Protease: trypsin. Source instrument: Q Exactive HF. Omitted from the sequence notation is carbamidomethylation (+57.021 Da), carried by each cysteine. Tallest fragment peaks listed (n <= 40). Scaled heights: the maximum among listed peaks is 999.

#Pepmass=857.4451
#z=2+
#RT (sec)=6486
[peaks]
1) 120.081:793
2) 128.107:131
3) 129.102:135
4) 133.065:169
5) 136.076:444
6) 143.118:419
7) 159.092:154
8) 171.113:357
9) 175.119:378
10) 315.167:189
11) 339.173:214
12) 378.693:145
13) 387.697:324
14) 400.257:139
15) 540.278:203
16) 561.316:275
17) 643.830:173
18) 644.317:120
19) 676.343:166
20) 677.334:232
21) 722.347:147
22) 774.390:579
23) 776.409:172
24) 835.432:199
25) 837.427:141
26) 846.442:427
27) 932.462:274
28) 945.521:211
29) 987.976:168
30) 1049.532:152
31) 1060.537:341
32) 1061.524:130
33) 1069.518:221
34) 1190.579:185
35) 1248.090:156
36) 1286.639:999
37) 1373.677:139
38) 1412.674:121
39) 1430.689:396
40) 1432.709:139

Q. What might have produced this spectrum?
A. {"GIIGSPEDVAVDWISR": "near certain, 99%"}

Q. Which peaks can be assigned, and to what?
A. {"143.12": "a2", "159.09": "imm. W", "171.11": "b2", "175.12": "y1", "561.32": "y4", "643.83": "y11(2+)", "676.34": "y5", "846.44": "y7", "945.52": "y8", "1060.54": "y9", "1286.64": "y11", "1373.68": "y12", "1412.67": "y13-H2O", "1430.69": "y13"}

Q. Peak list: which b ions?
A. b2.